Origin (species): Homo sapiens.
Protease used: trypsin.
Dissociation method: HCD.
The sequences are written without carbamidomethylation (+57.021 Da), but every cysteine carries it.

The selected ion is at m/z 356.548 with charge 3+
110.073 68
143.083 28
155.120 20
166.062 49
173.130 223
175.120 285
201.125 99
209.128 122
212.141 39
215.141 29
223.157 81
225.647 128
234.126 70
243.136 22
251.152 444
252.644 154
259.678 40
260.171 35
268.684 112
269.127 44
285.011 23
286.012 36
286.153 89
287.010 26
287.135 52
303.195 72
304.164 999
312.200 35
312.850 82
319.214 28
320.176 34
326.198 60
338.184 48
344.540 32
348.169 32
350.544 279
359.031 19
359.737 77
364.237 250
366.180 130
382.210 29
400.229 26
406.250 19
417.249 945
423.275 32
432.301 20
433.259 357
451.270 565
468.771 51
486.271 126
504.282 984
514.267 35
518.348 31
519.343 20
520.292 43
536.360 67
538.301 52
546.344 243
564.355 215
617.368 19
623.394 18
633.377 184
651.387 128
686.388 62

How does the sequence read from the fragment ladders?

For precursor m/z 356.548 and charge 3+: neutral mass 1066.622 Da.

Beginning at water plus a proton (19.018), read the y ions from the C-terminus:
y1 175.120: +156.102 = R
y2 304.164: +129.044 = E
y3 417.249: +113.085 = L/I
y4 504.282: +87.033 = S
y5 617.368: +113.086 = L/I
From the final y ion to the full peptide (MH+): 450.26 = an unassigned stretch

b series, read from the N-terminus, beginning at a proton (1.007):
b2 251.152: +250.145 = maybe H + L/I; order not shown
b3 364.237: +113.085 = L/I
b4 451.270: +87.033 = S
b5 564.355: +113.085 = L/I
b6 651.387: +87.032 = S
Taking water and the last b ion from MH+ leaves 398.23 = an unassigned stretch

Combined: (250.145 Da)LSLSLER. These steps give only the mass of each gap. L is written for L/I.

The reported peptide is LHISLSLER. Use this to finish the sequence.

Gap 250.145 -> LH (250.143)
Its calculated mass is 1066.613 Da, and the precursor gives 1066.622.

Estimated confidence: firm, 99%
Annotation: imm H at 110.073; IS-CO internal at 173.130; y1 at 175.120; IS internal at 201.125; y3^2 at 209.128; LE-CO internal at 215.141; a2 at 223.157; LE internal at 243.136; b2 at 251.152; y4^2 at 252.644; y2-H2O at 286.153; y2-NH3 at 287.135; y2 at 304.164; HIS-H2O internal at 320.176; b6^2 at 326.198; HIS internal at 338.184; precursor-H2O^3 at 350.544; b3 at 364.237; y3 at 417.249; a4 at 423.275; b4-H2O at 433.259; b4 at 451.270; y8-H2O^2 at 468.771; y4-H2O at 486.271; y4 at 504.282; a5 at 536.360; b5-H2O at 546.344; b5 at 564.355; y5 at 617.368; a6 at 623.394; b6-H2O at 633.377; b6 at 651.387; y6-H2O at 686.388